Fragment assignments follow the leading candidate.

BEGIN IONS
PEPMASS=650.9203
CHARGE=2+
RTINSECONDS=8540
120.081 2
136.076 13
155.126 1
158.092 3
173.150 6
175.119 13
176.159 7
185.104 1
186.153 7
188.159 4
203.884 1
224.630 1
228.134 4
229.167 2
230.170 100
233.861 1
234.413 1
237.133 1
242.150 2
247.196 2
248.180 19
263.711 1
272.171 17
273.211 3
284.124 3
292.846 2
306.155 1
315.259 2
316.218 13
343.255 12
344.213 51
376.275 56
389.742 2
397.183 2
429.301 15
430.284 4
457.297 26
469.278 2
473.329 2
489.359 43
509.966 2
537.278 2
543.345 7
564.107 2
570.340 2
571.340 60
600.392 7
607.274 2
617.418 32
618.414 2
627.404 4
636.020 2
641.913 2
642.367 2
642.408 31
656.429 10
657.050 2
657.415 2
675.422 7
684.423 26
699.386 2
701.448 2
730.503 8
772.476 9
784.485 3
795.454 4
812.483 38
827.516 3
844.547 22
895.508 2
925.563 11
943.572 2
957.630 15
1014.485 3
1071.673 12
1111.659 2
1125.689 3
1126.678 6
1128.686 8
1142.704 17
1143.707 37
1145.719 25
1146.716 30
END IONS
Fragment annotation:
y(1) +K(+229.16) 376.275
y(2) +L 489.359
y(3) +Q 617.418
y(4) +I 730.503
y(5) +N 844.547
y(6) +L 957.630
b(1) +(+229.16)-N 344.213
b(2) +L 457.297
b(3) +N 571.340
b(4) +I 684.423
b(5) +Q 812.483
b(6) +L 925.563
y(3)-NH3 600.392
y(5)-NH3 827.516
b(5)-NH3 795.454
a(1) 316.218
a(2) 429.301
a(3) 543.345
a(4) 656.429
a(5) 784.485
prec-H2O(2+) 641.913
prec-NH3(2+) 642.408
LN internal 228.134
IQ internal 242.150
LNIQ internal 469.278
whole tag 230.170
Possible sequences:
1) (+229.16)-NLNIQLK(+229.16): 99%
Chemical formula: C53[13C]8H107N13[15N]2O15; Precursor mass error: -1.5 ppm; Explained intensity: 64%; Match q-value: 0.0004; Protein match: GPI-anchor transamidase component PIGT (PIGT, Q969N2); Residues: 331-337; Species: Homo sapiens; Measured neutral mass: 1299.826 Da; Order taken from the database: none
Probably co-isolated: (+229.16)-ISPDGEEGYPGELK(+229.16) (3+), giving b(2) 430.284, b(4) 642.367, y(4) 675.422, b(5) 699.386, y(5) 772.476

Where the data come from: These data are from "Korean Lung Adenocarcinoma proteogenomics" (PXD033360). Sample source (organism): Homo sapiens. Experimental condition: material: lung tissue; clinical group: never-smoker lung adenocarcinoma without EGFR or ALK alteration; extract: tryptic peptides, high-pH reversed-phase fraction, global proteome; fraction: 22. Cleaved with trypsin. The instrument in this experiment was Q Exactive; ions were fragmented by HCD.